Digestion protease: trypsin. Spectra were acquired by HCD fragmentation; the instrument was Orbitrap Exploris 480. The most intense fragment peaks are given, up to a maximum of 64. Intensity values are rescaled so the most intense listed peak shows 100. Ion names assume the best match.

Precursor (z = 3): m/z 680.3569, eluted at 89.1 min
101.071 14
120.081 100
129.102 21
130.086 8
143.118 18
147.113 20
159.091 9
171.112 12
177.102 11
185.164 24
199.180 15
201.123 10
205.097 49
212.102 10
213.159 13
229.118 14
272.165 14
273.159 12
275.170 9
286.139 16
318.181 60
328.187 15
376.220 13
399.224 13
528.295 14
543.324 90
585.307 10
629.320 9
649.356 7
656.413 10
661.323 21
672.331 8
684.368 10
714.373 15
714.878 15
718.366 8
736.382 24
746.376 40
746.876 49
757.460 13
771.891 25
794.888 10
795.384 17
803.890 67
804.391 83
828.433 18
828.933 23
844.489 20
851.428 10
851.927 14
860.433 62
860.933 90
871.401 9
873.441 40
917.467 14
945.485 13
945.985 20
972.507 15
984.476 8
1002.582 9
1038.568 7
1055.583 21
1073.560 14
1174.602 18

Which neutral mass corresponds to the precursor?
Mass (neutral) 2038.049 Da, computed as (m/z − 1.00728) × 3.

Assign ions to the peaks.
159.091: Imm-W; 185.164: a2; 213.159: b2; 272.165: y5^2; 286.139: SPT internal; 328.187: b3; 399.224: b4; 528.295: y10^2; 543.324: y5; 585.307: b5; 656.413: y6; 672.331: b6; 684.368: y13^2; 757.460: y7; 844.489: y8; 984.476: b9; 1038.568: y10-NH3; 1055.583: y10

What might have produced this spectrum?
VLDAWSPTNPNSTIPALSR
Conf.: confident, 99%
Likely co-fragmented peptide: FGILDGLM[+15.9949]TTVHSTTATQK (3+), giving 147.113: y1; 205.097: b2; 275.170: y2; 318.181: b3; 376.220: y3; 736.382: y7; 873.441: y8; 972.507: y9; 1073.560: y10; 1174.602: y11